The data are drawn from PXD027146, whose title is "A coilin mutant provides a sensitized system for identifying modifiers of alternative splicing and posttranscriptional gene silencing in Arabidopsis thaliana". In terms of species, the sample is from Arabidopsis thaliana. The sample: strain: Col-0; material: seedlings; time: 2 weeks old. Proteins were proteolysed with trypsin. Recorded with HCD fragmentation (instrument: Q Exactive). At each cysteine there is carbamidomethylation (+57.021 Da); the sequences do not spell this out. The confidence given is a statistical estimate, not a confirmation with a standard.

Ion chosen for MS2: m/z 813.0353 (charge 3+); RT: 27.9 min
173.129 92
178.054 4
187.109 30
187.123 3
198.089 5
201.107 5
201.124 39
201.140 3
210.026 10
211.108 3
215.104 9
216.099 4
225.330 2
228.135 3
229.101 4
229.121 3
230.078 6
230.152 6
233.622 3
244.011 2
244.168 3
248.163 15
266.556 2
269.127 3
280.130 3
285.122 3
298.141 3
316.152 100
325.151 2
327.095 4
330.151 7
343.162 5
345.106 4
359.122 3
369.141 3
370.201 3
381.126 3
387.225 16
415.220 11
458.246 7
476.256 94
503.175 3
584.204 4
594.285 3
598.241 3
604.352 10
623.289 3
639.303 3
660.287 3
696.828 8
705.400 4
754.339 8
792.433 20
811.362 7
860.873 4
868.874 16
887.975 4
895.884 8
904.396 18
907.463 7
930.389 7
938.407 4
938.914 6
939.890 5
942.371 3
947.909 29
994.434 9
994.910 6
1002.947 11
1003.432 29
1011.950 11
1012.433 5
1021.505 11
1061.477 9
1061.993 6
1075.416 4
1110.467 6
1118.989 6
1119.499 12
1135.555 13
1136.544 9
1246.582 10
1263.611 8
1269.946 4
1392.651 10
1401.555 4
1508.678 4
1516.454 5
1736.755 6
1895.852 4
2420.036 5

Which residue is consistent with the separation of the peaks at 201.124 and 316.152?
Between the peaks lies a gap of 115.028, matching aspartate (D), for which the residue mass is 115.027.

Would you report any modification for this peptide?
Yes. Modification entry: deamidation on N8.

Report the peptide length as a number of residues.
22 residues long.

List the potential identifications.
SLDVQSAN[Deamidated]NDEQNNDSTKPMTK - good, 90%; else SLDVQSANN[Deamidated]DEQNNDSTKPMTK - speculative, 5%
The doubt is over which residue is modified.

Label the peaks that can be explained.
a(2) (173.129) | internal DV-CO (187.109) | internal QS-H2O (198.089) | internal PM-CO (201.107) | b(2) (201.124) | internal DV (215.104) | internal QS (216.099) | internal VQ (228.135) | internal PM (229.101) | internal LD (229.121) | internal N[Deamidated]N (230.078) | y(2)-H2O (230.152) | y(2) (248.163) | b(3)-H2O (298.141) | b(3) (316.152) | internal PMT (330.151) | internal DVQ (343.162) | internal N[Deamidated]ND (345.106) | internal NDE (359.122) | a(4) (387.225) | b(4) (415.220) | y(4)-H2O (458.246) | y(4) (476.256) | y(5) (604.352) | y(12)^2+ (696.828) | y(6) (705.400) | y(13)^2+ (754.339) | y(7) (792.433) | y(14)^2+ (811.362) | y(15)^2+ (868.874) | y(16)-NH3^2+ (895.884) | y(16)^2+ (904.396) | y(8) (907.463) | y(17)-H2O^2+ (938.914) | y(17)^2+ (947.909) | y(18)-H2O^2+ (1002.947) | y(18)-NH3^2+ (1003.432) | y(18)^2+ (1011.950) | y(9) (1021.505) | y(19)^2+ (1061.477) | y(20)-NH3^2+ (1110.467) | y(20)^2+ (1118.989) | y(20)^2+ isotope (1119.499) | y(10) (1135.555) | y(11)-NH3 (1246.582) | y(11) (1263.611) | y(12) (1392.651) | y(15) (1736.755)